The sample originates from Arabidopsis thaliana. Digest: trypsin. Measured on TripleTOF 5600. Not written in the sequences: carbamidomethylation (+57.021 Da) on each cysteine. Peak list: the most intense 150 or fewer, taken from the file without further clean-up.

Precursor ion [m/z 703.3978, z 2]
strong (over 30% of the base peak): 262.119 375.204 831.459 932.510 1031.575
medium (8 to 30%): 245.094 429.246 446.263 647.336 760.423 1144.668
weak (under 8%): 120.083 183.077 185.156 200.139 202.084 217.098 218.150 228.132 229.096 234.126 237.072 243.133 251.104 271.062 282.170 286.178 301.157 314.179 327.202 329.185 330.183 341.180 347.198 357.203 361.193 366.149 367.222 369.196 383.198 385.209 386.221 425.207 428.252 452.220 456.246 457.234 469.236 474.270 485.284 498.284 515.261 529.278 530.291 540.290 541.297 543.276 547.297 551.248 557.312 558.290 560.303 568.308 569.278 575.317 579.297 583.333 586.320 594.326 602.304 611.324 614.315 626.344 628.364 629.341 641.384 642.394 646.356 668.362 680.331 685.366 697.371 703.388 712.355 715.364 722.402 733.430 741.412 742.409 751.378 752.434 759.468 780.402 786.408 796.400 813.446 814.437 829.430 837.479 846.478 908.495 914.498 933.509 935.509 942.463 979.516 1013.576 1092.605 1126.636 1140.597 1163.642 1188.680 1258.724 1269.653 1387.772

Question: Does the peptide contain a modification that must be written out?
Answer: None to report.

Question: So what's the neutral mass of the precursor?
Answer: 1404.781 Da, which is the difference m/z − 1.00728 multiplied by 2.

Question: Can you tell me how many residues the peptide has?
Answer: Residue count: 13.

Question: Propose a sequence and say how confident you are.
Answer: {"FNLVTALSNVEAK": "confident"}

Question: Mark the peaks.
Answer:
| m/z | ion |
|---|---|
| 218.150 | y2 |
| 347.198 | y3 |
| 446.263 | y4 |
| 560.303 | y5 |
| 647.336 | y6 |
| 760.423 | y7 |
| 831.459 | y8 |
| 932.510 | y9 |
| 1031.575 | y10 |
| 1144.668 | y11 |
| 1258.724 | y12 |
| 262.119 | b2 |
| 375.204 | b3 |
| 474.270 | b4 |
| 575.317 | b5 |
| 646.356 | b6 |
| 846.478 | b8 |
| 200.139 | y2-H2O |
| 329.185 | y3-H2O |
| 428.252 | y4-H2O |
| 543.276 | y5-NH3 |
| 813.446 | y8-H2O |
| 814.437 | y8-NH3 |
| 914.498 | y9-H2O |
| 1013.576 | y10-H2O |
| 1126.636 | y11-H2O |
| 245.094 | b2-NH3 |
| 557.312 | b5-H2O |
| 558.290 | b5-NH3 |
| 629.341 | b6-NH3 |
| 742.409 | b7-NH3 |
| 234.126 | a2 |
| 703.388 | parent^2+ |
| 202.084 | internal SN |
| 286.178 | internal TAL |
| 327.202 | internal NLV |
| 120.083 | immonium F |
| 933.509 | y9 M+1 |

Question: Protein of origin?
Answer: ADP-ribosylation factor GTPase-activating protein AGD3 (AGD3, Q5W7F2), residues 170 to 182; it is shared, with other genes numbering 3.

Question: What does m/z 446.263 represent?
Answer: The annotation at m/z 446.263 is y4, which stands for the last 4 residues (VEAK), charge 1+.

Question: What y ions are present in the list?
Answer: y2, y3, y4, y5, y6, y7, y8, y9, y10, y11 and y12.